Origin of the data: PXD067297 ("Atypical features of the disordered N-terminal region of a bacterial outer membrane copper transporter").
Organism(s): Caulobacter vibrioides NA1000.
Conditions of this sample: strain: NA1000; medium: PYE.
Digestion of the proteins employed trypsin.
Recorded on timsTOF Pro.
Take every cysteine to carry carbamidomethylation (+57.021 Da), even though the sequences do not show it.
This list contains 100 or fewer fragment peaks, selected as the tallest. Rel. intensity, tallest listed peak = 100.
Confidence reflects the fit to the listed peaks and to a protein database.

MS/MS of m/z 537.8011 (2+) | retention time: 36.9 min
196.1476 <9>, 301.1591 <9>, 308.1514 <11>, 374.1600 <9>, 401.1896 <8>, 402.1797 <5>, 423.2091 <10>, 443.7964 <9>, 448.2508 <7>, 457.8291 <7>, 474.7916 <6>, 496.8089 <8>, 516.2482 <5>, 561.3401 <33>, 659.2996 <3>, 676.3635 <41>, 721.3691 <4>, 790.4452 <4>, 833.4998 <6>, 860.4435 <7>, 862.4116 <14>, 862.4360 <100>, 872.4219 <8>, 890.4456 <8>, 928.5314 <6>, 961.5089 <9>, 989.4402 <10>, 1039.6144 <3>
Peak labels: 448.2508 y4+; 561.3401 y5+ +I; 676.3635 y6+ +D; 862.4360 y7+ +W; 961.5089 y8+ +V; 423.2091 y7-NH3++
Assignment: IVWDIATTR - 99%
Theoretical neutral mass: 1073.5869 Da; Mass error: +0.7 ppm; Explained intensity: 56%; Protein: DUF86 domain-containing protein (CCNA_03175, A0A0H3CBM2); Observed mass: 1073.588 Da